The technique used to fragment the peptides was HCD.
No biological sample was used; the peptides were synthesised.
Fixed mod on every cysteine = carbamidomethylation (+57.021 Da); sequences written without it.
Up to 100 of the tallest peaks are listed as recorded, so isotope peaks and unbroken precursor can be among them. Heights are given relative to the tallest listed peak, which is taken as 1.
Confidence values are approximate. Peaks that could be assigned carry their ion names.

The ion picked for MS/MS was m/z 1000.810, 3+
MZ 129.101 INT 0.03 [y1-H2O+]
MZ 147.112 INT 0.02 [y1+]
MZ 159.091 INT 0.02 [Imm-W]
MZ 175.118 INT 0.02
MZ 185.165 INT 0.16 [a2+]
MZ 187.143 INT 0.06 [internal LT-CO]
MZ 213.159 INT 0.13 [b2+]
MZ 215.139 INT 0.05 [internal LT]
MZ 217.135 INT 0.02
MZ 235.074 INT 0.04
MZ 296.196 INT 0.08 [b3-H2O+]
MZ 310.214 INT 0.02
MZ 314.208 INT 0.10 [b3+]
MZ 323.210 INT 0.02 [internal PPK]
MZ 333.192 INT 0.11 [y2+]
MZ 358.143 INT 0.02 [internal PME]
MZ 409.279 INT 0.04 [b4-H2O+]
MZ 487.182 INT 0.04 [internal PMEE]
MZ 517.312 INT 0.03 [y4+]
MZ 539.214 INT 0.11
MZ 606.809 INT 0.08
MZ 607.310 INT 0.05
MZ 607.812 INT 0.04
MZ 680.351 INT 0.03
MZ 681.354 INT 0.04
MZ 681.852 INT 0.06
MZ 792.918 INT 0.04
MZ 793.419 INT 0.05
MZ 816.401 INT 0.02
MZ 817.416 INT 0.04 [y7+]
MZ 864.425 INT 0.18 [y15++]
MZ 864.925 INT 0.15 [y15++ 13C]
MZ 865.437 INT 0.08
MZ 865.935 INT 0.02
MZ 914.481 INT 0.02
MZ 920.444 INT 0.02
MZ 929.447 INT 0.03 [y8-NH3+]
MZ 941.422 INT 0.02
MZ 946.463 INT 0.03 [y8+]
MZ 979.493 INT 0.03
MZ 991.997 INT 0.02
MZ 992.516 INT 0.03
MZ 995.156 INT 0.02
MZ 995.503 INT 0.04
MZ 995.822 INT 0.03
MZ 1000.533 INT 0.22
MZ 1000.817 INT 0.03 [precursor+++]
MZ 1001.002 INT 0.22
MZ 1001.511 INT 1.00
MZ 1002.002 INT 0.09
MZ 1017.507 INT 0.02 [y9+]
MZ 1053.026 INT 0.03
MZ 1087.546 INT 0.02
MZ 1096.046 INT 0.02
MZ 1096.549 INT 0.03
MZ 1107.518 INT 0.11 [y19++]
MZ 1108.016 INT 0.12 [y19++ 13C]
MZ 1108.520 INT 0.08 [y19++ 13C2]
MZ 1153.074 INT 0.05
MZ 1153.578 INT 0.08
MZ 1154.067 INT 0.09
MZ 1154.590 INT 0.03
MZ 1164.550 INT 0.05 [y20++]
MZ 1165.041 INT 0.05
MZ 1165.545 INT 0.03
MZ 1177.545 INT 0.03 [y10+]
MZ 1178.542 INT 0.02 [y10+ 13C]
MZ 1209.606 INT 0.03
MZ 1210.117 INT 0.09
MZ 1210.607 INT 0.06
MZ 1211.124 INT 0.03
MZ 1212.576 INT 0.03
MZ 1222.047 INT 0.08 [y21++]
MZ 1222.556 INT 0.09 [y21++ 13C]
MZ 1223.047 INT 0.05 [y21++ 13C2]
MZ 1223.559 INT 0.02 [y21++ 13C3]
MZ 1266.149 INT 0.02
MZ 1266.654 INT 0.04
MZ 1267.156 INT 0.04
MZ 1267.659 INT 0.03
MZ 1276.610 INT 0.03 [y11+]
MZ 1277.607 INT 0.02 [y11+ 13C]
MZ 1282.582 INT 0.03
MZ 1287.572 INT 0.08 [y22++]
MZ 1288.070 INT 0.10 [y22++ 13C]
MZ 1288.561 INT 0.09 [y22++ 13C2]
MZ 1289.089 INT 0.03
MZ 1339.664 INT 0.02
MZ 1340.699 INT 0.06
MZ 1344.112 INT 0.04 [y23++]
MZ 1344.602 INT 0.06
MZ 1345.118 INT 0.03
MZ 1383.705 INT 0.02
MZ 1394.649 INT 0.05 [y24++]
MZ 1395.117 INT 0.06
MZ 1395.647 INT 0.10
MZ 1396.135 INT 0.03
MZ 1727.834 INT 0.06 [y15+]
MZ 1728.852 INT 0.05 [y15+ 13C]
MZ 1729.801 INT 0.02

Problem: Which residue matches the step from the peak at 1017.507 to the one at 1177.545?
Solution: A difference of 160.038 is observed; it matches cysteine (C) with carbamidomethylation, residue mass 160.031.

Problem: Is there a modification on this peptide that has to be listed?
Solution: None to report.

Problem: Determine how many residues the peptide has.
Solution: A total of 26 residues.

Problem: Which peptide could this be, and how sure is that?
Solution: VLTLMDNPMEEPPKEVCAEGNEAIWK (confidence 99%)

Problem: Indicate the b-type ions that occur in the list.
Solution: b2 and b3.

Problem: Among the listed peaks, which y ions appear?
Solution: y1, y2, y4, y7, y8, y9, y10, y11, y15, y19, y20, y21, y22, y23 and y24.

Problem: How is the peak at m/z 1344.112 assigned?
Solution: The peak at m/z 1344.112 belongs to y23++, i.e. the last 23 residues (LMDNPMEEPPKEVCAEGNEAIWK), charge 2+.